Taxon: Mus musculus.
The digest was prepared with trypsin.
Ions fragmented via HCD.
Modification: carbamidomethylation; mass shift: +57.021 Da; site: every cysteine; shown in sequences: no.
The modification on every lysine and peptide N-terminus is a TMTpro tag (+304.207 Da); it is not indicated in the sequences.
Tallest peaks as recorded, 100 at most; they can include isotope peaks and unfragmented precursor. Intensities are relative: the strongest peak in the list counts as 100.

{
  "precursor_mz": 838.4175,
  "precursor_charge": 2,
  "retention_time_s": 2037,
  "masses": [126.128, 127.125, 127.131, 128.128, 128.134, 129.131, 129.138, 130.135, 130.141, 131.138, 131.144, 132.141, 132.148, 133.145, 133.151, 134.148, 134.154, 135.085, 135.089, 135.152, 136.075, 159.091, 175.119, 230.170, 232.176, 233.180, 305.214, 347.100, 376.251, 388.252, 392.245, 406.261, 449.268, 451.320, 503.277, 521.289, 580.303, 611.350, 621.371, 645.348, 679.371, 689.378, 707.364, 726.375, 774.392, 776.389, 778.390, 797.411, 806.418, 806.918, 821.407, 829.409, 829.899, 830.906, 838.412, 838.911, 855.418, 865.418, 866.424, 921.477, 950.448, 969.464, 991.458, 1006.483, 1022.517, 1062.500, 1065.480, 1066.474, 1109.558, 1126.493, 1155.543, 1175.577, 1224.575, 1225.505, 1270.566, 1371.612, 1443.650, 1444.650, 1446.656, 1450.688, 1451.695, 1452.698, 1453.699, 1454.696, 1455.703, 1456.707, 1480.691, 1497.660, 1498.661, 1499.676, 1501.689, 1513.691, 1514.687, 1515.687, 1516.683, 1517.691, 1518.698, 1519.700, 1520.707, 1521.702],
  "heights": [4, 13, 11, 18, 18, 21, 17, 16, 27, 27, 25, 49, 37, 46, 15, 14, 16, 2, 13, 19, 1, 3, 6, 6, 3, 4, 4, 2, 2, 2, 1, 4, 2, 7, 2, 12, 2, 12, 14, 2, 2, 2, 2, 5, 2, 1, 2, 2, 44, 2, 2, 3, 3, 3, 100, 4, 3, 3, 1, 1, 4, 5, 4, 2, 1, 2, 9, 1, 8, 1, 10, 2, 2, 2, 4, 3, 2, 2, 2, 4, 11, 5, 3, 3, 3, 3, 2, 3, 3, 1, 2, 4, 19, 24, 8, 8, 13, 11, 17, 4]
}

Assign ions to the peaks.
  451.32 y1
  611.35 y2
  726.38 y3
  855.42 y4
  969.46 y5
  1155.54 y6
  1270.57 y7
  406.26 b1
  521.29 b2
  707.36 b3
  821.41 b4
  950.45 b5
  1065.48 b6
  1225.51 b7
  503.28 b2-H2O
  679.37 a3
  829.41 prec-H2O^2+
  829.90 prec-NH3^2+
  838.41 prec^2+
  159.09 Imm-W
  305.21 tag ion
  126.13 tag reporter
  127.13 tag reporter
  127.13 tag reporter
  128.13 tag reporter
  128.13 tag reporter
  129.13 tag reporter
  129.14 tag reporter
  130.14 tag reporter
  130.14 tag reporter
  131.14 tag reporter
  131.14 tag reporter
  132.14 tag reporter
  132.15 tag reporter
  133.15 tag reporter
  133.15 tag reporter
  134.15 tag reporter
  134.15 tag reporter
  135.15 tag reporter
  838.91 prec^2+ isotope
  1066.47 b6 isotope

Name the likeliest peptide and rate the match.
TDWNEDCK [0.99]

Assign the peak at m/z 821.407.
The peak at m/z 821.407 is assigned to b4, which represents the first 4 residues (TDWN), charge 1+.

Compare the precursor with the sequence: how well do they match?
Using the theoretical m/z of 838.4157, one obtains an error of +2.1 ppm.